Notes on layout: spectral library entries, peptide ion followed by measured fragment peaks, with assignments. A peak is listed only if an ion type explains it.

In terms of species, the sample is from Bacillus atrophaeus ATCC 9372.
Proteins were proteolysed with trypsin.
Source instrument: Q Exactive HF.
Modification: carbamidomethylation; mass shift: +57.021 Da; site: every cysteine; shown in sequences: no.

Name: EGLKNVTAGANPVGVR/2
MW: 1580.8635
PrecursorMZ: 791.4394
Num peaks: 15
175.119 15 y1
242.186 9 internal-LK
524.279 17 b5-H2O
525.270 11 b5-NH3
527.327 19 y5
623.345 12 b6-H2O
641.363 23 b6
769.432 46 y8
782.432 48 prec-H2O^2
782.932 52 prec-NH3^2
840.463 48 y9
941.511 100 b10
1040.575 49 y11
1154.624 92 y12
1282.721 9 y13
Certainty: high, 99%

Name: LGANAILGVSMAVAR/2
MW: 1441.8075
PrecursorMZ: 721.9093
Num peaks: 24
104.053 13 M immonium
171.112 12 b2
175.119 23 y1
186.086 10 internal-AN
242.150 7 b3
243.107 5 internal-GAN
257.124 6 internal-ANA
299.171 11 internal-NAI
314.145 14 internal-GANA
339.162 7 b4-NH3
356.191 10 b4
399.234 9 y4-NH3
410.202 21 b5-NH3
427.229 22 b5
512.315 6 a6
523.283 8 b6-NH3
540.310 10 b6
547.300 6 y5
634.339 25 y6
733.396 12 y7
790.422 84 y8
903.506 100 y9
1016.586 42 y10
1087.623 13 y11
Certainty: high, 99%